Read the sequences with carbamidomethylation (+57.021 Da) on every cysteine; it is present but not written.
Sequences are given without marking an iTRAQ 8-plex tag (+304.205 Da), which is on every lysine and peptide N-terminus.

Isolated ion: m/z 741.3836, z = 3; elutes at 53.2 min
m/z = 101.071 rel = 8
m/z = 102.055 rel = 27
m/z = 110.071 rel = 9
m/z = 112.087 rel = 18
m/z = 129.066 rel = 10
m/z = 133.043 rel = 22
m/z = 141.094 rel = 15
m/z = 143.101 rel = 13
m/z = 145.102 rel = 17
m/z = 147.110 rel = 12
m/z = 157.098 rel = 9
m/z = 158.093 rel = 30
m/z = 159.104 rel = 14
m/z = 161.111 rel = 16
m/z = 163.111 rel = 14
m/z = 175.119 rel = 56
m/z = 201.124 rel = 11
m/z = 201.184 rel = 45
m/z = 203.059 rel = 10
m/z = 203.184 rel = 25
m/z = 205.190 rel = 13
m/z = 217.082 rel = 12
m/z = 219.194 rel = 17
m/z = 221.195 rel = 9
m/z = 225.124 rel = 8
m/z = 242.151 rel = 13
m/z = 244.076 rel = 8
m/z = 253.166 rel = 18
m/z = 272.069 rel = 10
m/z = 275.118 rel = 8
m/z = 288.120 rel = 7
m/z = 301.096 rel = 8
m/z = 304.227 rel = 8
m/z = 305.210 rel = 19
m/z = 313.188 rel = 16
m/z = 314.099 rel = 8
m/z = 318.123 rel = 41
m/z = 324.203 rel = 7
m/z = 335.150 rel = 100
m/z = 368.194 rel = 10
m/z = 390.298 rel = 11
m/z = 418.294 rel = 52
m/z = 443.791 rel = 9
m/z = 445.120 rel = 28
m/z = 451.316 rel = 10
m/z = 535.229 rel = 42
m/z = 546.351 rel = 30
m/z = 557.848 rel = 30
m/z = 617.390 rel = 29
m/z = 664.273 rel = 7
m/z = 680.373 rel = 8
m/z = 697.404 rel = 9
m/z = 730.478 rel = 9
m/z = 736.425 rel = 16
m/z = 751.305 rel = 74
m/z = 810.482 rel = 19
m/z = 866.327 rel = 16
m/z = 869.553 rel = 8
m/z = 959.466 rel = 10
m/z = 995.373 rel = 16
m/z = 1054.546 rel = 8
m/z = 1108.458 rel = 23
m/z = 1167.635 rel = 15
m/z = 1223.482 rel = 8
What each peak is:
* 175.119 = y1
* 335.150 = y2
* 535.229 = y4
* 664.273 = y5
* 751.305 = y6
* 866.327 = y7
* 995.373 = y8
* 1108.458 = y9
* 1223.482 = y10
* 418.294 = b1
* 546.351 = b2
* 617.390 = b3
* 730.478 = b4
* 443.791 = b5²⁺
* 557.848 = b7²⁺
* 736.425 = b10²⁺
* 158.093 = y1-NH3
* 318.123 = y2-NH3
* 869.553 = b5-NH3
* 390.298 = a1
* 217.082 = SE internal
* 288.120 = SEA internal
* 313.188 = QAL internal
* 101.071 = immonium Q
* 102.055 = immonium E
* 112.087 = immonium R-NH3
* 133.043 = immonium C(cam)
* 305.210 = cleaved tag
Proposed sequence: IQALRLDIEDSEAECR
Estimated probability: 99%
Monoisotopic mass: 2221.1316 Da
Matched intensity: 61%
Bond coverage: 14 of 15
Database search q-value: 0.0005
Measured neutral mass: 2221.129 Da
Order taken from the database: A13-E14

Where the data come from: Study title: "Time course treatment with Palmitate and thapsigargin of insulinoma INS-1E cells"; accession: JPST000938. Taxon: Rattus rattus. Sample details: material: INS-1E insulinoma cells; strain: INS-1E. Protein digestion was performed with trypsin. Spectra were recorded on LTQ Orbitrap Velos using HCD fragmentation.